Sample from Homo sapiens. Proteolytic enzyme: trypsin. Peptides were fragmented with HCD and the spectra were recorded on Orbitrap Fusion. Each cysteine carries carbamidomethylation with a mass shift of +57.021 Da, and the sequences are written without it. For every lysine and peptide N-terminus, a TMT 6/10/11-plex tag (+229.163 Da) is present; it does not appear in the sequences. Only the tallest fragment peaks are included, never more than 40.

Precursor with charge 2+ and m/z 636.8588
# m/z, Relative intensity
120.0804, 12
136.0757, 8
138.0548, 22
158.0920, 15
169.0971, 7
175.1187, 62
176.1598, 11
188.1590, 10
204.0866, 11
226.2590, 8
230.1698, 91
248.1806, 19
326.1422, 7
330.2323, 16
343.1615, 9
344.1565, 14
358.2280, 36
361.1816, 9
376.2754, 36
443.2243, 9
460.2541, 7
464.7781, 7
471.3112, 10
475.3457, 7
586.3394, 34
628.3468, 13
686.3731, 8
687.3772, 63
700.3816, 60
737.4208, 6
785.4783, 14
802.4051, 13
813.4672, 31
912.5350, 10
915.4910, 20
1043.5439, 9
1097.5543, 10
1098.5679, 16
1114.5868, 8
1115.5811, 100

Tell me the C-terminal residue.
R, arginine.

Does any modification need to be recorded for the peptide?
No modification to report.

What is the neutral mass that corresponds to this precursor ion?
A neutral mass of 1271.703 Da follows from (m/z − 1.00728) × 2.

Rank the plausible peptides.
1. QLDNIVGER: 0.99

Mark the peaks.
158.09	y1-NH3
175.12	y1
230.17	tag ion
330.23	a1
343.16	internal-LDN
344.16	y3-NH3
358.23	b1
361.18	y3
443.22	y4-NH3
460.25	y4
471.31	b2
586.34	b3
628.35	parent-NH3++
687.38	y6
700.38	b4
802.41	y7
813.47	b5
912.54	b6
915.49	y8